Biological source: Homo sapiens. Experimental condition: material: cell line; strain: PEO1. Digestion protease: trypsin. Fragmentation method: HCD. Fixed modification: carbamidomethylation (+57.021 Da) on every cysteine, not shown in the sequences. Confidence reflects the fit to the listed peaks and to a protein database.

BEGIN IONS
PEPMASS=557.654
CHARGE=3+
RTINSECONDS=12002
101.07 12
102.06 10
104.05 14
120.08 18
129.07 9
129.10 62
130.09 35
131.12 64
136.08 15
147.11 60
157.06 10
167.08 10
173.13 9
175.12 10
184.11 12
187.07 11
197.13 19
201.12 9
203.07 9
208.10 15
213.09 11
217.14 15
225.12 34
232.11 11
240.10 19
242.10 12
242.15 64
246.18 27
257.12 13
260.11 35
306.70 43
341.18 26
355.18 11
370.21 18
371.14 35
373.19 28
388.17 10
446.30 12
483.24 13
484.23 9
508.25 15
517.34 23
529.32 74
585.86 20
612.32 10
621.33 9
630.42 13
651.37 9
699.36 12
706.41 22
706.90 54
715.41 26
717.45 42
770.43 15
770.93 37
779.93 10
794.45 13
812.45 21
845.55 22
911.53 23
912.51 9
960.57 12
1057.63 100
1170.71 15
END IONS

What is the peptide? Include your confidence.
IQQMLPDKSIASLVK
Match confidence: firm, 99%

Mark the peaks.
101.07,imm Q
104.05,imm M
129.10,y_1-H2O
130.09,y_1-NH3
147.11,y_1
173.13,internal-SI-CO
201.12,internal-SI
213.09,internal-PD
225.12,b_2-NH3
232.11,internal-QM-CO
242.15,b_2
246.18,y_2
257.12,internal-QQ
260.11,internal-QM
341.18,internal-PDK
370.21,b_3
373.19,internal-QML
388.17,internal-QQM
446.30,y_4
483.24,b_4-H2O
484.23,b_4-NH3
517.34,y_5
529.32,y_10²⁺
585.86,y_11²⁺
630.42,y_6
651.37,y_12²⁺
706.41,y_13-H2O²⁺
706.90,y_13-NH3²⁺
715.41,y_13²⁺
717.45,y_7
770.43,y_14-H2O²⁺
770.93,y_14-NH3²⁺
845.55,y_8
960.57,y_9
1057.63,y_10
1170.71,y_11

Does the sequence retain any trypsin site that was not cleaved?
1 left uncut: after K8.

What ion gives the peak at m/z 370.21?
The identity of the m/z 370.21 peak is b_3: the first 3 residues (IQQ), charge 1+.

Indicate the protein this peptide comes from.
REST corepressor 1 (RCOR1, Q9UKL0), residues 217 to 231.